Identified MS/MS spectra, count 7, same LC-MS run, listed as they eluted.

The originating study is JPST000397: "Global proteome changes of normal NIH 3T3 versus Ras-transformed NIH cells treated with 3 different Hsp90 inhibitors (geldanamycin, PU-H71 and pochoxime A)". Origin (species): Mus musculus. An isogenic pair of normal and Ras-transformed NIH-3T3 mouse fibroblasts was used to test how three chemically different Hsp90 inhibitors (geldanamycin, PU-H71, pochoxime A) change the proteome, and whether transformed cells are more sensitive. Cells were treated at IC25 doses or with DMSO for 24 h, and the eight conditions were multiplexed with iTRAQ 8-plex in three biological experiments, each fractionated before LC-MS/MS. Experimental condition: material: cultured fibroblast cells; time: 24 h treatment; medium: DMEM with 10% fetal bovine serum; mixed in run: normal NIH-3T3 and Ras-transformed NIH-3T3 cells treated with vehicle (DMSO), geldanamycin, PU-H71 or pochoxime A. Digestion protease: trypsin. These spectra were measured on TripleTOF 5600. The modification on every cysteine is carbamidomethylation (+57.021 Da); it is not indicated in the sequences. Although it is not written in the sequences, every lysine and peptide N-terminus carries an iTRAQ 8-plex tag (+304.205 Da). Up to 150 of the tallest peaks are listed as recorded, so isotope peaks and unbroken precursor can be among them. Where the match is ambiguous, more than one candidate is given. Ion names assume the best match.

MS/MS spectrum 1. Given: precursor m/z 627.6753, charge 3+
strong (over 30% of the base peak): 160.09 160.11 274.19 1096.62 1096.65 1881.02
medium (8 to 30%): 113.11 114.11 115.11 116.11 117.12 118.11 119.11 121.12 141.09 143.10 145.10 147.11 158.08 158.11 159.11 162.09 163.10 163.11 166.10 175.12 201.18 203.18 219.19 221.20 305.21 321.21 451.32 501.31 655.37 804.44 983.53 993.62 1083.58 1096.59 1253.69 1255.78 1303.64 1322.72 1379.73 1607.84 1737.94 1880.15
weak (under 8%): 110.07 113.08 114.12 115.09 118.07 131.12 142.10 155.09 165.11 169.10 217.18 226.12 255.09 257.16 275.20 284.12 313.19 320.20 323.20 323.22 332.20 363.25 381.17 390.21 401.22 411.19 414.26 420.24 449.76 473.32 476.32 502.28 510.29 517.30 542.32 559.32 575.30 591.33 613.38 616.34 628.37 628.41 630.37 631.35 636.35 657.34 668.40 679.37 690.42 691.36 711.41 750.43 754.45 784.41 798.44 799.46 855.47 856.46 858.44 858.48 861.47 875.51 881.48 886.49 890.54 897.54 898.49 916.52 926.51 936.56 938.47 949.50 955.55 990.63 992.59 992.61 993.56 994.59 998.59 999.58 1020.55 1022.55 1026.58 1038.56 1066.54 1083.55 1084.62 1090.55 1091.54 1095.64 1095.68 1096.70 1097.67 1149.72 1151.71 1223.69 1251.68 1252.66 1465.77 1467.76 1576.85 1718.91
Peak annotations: 175.12 is y1 +R, 274.19 is y2 +V, 559.32 is y5 +GLD, 630.37 is y6 +A, 798.44 is y8 +PA, 855.47 is y9 +G, 926.51 is y10 +A, 983.53 is y11 +G, 898.49 is b6, 449.76 is b6 2+, 1026.58 is b8 +GA, 1083.58 is b9 +G, 1251.68 is b11 +PA, 1322.72 is b12 +A, 1379.73 is b13 +G, 1607.84 is b15 +LD, 804.44 is b15 2+, 257.16 is y2-NH3, 501.31 is b2-NH3, 655.37 is b4-NH3, 881.48 is b6-NH3, 1066.54 is b9-NH3, 1881.02 is prec, 226.12 is internal-AGP, 313.19 is internal-AAGL, 305.21 is intact tag, 113.11 is reporter ion, 114.11 is reporter ion, 115.11 is reporter ion, 116.11 is reporter ion, 117.12 is reporter ion, 118.11 is reporter ion, 119.11 is reporter ion, 121.12 is reporter ion
Putative peptide: GRPGPEGAGPAAGLDVR
Confidence in the match: almost certain, 99%
Also possible: n/a
Matched intensity: 34%; Observed mass: 1880.004 Da

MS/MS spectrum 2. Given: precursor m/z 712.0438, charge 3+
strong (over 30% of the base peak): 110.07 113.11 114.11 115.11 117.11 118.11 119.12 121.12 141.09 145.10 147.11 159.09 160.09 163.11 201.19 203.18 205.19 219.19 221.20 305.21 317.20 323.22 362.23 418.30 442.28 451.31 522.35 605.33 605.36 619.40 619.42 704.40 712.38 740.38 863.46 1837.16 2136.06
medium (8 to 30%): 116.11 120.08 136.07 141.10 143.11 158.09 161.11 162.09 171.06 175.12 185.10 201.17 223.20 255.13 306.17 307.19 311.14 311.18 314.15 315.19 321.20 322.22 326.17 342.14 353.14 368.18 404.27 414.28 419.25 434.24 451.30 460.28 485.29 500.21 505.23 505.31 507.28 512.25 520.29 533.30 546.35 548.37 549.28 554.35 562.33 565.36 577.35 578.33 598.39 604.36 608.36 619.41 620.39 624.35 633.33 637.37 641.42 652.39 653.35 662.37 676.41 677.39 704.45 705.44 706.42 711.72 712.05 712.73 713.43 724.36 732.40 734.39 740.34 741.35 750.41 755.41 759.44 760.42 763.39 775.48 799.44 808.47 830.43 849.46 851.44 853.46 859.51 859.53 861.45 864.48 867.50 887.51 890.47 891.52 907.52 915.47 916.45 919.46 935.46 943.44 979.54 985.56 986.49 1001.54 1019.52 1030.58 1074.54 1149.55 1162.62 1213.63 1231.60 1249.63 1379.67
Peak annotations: 451.31 is y1 +K, 522.35 is y2 +A, 619.40 is y3 +P, 362.23 is b1 +G, 419.25 is b2 +G, 605.33 is b3 +W, 704.40 is b4 +V, 890.47 is b5 +W, 1019.52 is b6 +E, 1249.63 is b8 +ET, 867.50 is y5-H2O, 434.24 is y5-H2O 2+, 1231.60 is b8-H2O, 577.35 is a3, 110.07 is imm H, 159.09 is imm W, 305.21 is intact tag, 113.11 is reporter ion, 114.11 is reporter ion, 115.11 is reporter ion, 116.11 is reporter ion, 117.11 is reporter ion, 118.11 is reporter ion, 119.12 is reporter ion
Putative peptide: GGWVWEETEHPAK
Confidence in the match: almost certain, 99%
Also possible: n/a
Matched intensity: 29%; Species: Mus musculus; Observed mass: 2133.110 Da

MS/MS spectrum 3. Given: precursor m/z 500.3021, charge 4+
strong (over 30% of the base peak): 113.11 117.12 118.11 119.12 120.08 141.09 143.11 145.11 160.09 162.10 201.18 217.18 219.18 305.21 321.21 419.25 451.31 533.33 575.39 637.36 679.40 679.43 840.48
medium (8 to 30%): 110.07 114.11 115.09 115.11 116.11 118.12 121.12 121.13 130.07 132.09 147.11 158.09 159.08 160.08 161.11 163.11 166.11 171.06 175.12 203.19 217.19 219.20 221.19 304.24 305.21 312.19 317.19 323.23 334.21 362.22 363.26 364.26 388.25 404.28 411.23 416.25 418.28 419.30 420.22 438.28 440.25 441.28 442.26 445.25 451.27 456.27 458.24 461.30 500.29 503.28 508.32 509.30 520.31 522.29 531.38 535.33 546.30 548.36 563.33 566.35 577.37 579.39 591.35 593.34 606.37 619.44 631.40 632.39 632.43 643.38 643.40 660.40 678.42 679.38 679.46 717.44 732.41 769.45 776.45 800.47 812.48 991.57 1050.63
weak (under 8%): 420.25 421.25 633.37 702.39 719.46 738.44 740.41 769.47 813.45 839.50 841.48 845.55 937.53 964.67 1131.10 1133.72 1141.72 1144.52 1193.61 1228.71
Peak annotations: 451.31 is y1 +K, 738.44 is y3 +TW, 456.27 is y9 3+, 533.33 is b2 +DL, 632.39 is b3 +V, 769.45 is b4 +H, 840.48 is b5 +A, 937.53 is b6 +P, 1050.63 is b7 +L, 606.37 is y8-H2O 2+, 305.21 is intact tag, 113.11 is reporter ion, 114.11 is reporter ion, 115.11 is reporter ion, 116.11 is reporter ion, 117.12 is reporter ion, 118.11 is reporter ion, 118.12 is reporter ion, 119.12 is reporter ion, 121.12 is reporter ion, 841.48 is b5 13C
Putative peptide: DLVHAPLPLTWK
Confidence in the match: highly likely, 90%
Also possible: n/a
Matched intensity: 22%; Species: Mus musculus; Observed mass: 1997.179 Da

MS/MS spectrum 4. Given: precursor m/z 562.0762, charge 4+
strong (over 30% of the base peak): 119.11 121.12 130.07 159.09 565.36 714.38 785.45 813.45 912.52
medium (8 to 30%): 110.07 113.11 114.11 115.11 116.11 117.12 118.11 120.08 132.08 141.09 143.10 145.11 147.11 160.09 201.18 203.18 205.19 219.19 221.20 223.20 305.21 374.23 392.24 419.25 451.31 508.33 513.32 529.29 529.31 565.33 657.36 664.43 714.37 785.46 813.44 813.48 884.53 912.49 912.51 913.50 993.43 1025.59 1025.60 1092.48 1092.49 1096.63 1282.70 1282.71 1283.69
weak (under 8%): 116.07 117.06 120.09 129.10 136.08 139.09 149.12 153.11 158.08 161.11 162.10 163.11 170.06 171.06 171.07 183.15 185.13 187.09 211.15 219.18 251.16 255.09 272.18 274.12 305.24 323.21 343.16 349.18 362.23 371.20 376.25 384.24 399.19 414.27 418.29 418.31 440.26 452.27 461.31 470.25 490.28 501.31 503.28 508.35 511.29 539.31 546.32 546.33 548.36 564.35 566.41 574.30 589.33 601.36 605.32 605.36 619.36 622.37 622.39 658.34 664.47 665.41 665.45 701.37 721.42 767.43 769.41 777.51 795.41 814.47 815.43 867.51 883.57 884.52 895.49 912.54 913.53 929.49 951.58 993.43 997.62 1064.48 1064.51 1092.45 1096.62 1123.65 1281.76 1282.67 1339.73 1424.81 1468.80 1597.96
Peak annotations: 451.31 is y1 +K, 508.33 is y2 +G, 565.36 is y3 +G, 664.43 is y4 +V, 777.51 is y5 +L, 392.24 is b1 +S, 529.29 is b2 +H, 657.36 is b3 +Q, 714.38 is b4 +G, 813.45 is b5 +V, 912.52 is b6 +V, 1025.60 is b7 +I, 1096.63 is b8 +A, 1282.71 is b10 +AD, 511.29 is b2-H2O, 349.18 is b4-NH3 2+, 895.49 is b6-NH3, 501.31 is a2, 785.45 is a5, 884.52 is a6, 110.07 is imm H, 159.09 is imm W, 113.11 is reporter ion, 114.11 is reporter ion, 115.11 is reporter ion, 116.11 is reporter ion, 117.12 is reporter ion, 118.11 is reporter ion, 119.11 is reporter ion, 121.12 is reporter ion
Putative peptide: SHQGVVIAADWLVGGK
Confidence in the match: almost certain, 99%
Also possible: n/a
Matched intensity: 45%; Species: Mus musculus; Observed mass: 2244.276 Da

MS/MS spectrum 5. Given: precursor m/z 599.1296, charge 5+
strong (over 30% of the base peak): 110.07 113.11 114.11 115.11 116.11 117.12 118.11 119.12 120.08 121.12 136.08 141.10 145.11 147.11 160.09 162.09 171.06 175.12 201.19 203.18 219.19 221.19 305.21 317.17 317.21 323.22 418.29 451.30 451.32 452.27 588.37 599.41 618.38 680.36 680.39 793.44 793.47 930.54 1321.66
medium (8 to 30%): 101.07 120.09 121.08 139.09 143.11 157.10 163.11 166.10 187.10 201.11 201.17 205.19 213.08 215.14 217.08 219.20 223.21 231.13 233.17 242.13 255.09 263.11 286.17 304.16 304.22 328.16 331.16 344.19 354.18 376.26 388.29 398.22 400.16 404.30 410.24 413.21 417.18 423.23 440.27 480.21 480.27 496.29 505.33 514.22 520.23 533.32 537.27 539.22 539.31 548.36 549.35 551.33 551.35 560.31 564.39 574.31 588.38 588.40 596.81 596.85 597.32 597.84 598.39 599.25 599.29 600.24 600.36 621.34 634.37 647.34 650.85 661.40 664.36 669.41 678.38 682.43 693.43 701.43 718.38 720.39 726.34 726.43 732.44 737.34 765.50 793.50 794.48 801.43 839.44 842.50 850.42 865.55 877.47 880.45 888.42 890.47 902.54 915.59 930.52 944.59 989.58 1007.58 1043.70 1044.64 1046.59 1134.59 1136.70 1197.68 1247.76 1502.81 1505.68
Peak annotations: 451.32 is y1 +K, 588.38 is y2 +H, 915.59 is y5 +TIL, 1044.64 is y6 +E, 551.35 is b2 +FV, 680.39 is b3 +E, 793.47 is b4 +L, 930.54 is b5 +H, 539.31 is b6 2+ +F, 596.81 is b7 2+ +D, 1321.66 is b8 +E, 678.38 is y9-H2O 2+, 902.54 is a5, 110.07 is imm H, 305.21 is intact tag, 113.11 is reporter ion, 114.11 is reporter ion, 115.11 is reporter ion, 116.11 is reporter ion, 117.12 is reporter ion, 118.11 is reporter ion, 119.12 is reporter ion
Putative peptide: FVELHFDELPSSELETILHK
Confidence in the match: almost certain, 99%
Also possible: n/a
Matched intensity: 25%; Species: Mus musculus; Observed mass: 2990.612 Da

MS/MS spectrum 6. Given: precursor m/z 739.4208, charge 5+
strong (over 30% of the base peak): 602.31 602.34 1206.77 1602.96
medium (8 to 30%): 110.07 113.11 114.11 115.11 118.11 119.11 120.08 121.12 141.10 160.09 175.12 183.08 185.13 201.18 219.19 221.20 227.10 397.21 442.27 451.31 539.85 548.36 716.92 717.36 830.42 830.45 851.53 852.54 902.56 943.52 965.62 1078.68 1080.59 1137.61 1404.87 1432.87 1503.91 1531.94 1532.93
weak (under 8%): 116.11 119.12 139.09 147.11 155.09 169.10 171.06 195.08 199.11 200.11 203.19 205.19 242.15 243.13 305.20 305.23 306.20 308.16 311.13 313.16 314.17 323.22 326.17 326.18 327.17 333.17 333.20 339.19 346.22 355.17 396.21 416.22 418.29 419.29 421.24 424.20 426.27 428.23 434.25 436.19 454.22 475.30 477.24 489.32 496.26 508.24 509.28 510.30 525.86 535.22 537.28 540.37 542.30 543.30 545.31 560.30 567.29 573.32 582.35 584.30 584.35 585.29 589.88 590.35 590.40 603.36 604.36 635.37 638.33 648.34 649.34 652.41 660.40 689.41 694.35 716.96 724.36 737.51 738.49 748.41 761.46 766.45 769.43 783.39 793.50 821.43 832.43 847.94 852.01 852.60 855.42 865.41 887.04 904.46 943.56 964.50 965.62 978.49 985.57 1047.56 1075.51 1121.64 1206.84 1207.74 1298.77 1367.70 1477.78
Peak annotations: 175.12 is y1 +R, 602.34 is y6, 717.36 is y7 +D, 830.45 is y8 +I, 943.52 is y9 +I, 1080.59 is y10 +H, 1137.61 is y11 +G, 648.34 is y13 2+ +GT, 783.39 is y16 2+ +AQA, 904.46 is y18 2+ +LE, 737.51 is b1 +K, 852.54 is b2 +D, 965.62 is b3 +L, 539.85 is b4 2+ +L, 1206.77 is b5 +Q, 652.41 is b6 2+ +P, 1432.87 is b7 +E, 1531.94 is b8 +V, 1602.96 is b9 +A, 851.53 is b10 2+ +V, 887.04 is b11 2+ +A, 585.29 is y6-NH3, 560.30 is y11-H2O 2+, 1298.77 is b20-NH3 2+, 1404.87 is a7, 185.13 is internal-AL, 227.10 is internal-PE, 242.15 is internal-LQ, 314.17 is internal-LEA, 397.21 is internal-PEVA, 110.07 is imm H, 113.11 is reporter ion, 114.11 is reporter ion, 115.11 is reporter ion, 116.11 is reporter ion, 118.11 is reporter ion, 119.11 is reporter ion, 119.12 is reporter ion, 121.12 is reporter ion
Putative peptide: KDLLQPEVAVALLEAQAGTGHIIDPATSAR
Confidence in the match: almost certain, 99%
Also possible: n/a
Matched intensity: 44%; Species: Mus musculus; Observed mass: 3692.068 Da

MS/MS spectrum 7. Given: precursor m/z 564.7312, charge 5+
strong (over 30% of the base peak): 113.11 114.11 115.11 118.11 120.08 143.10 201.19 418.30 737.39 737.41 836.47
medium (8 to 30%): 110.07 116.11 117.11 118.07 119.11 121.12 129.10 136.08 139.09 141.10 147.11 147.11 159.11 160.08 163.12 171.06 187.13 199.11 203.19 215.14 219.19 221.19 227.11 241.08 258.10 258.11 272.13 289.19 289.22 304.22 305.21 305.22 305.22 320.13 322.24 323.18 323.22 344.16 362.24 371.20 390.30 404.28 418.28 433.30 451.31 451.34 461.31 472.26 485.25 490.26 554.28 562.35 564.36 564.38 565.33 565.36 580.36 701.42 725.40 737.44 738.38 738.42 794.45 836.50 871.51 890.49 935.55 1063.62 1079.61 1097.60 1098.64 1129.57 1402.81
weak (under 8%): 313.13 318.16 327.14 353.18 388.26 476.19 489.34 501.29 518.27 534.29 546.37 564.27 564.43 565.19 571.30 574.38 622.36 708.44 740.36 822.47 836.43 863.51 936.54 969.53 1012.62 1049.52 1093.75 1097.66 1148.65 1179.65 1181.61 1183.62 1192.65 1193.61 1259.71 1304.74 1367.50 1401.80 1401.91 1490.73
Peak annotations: 580.36 is y2 +EK, 1401.80 is y6, 701.42 is y6 2+, 418.30 is b1 +L, 737.41 is b4 +FGD, 836.47 is b5 +V, 935.55 is b6 +V, 1063.62 is b7 +Q, 1192.65 is b8 +E, 562.35 is y2-H2O, 390.30 is a1, 320.13 is internal-FGD, 822.47 is internal-PEYK, 136.08 is imm Y, 113.11 is reporter ion, 114.11 is reporter ion, 115.11 is reporter ion, 116.11 is reporter ion, 117.11 is reporter ion, 118.11 is reporter ion, 119.11 is reporter ion, 738.42 is b4 13C
Putative peptide: LFGDVVQELLPEYKEK
Confidence in the match: almost certain, 99%
Also possible: n/a
Matched intensity: 33%; Species: Mus musculus; Observed mass: 2818.620 Da